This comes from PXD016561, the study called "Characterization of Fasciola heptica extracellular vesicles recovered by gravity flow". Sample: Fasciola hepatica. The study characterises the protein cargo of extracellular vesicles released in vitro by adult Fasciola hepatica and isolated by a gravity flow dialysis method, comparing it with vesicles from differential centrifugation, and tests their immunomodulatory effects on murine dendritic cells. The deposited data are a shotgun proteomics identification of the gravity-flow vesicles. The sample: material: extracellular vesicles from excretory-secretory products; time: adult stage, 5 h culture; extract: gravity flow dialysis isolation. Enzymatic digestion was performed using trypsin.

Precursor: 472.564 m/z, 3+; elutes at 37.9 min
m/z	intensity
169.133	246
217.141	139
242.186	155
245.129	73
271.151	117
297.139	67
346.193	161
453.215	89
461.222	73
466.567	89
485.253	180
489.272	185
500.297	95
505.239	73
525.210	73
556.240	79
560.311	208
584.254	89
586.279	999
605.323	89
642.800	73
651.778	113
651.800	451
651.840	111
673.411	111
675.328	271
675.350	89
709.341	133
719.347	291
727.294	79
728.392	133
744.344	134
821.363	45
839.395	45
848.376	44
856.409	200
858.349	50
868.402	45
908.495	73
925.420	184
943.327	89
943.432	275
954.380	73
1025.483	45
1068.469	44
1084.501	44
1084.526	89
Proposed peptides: {"LMSDLHNC[+57.0215]VQAK": "99%"}
PTMs: carbamidomethylation on C8
Calculated monoisotopic mass: 1414.6697 Da
Intensity explained: 41%
Cleavages seen: 6 of 11
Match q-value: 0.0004
Taxon: Fasciola hepatica
Observed mass: 1414.670 Da
Order taken from the database: N7-K12
Peak assignments: {"719.347": "y6", "856.409": "y7", "485.253": "y8^2", "1084.526": "y9", "586.279": "y10^2", "651.800": "y11^2", "245.129": "b2", "839.395": "y7-17", "642.800": "y11-18^2", "954.380": "b8-17", "217.141": "a2", "466.567": "parent-18^3"}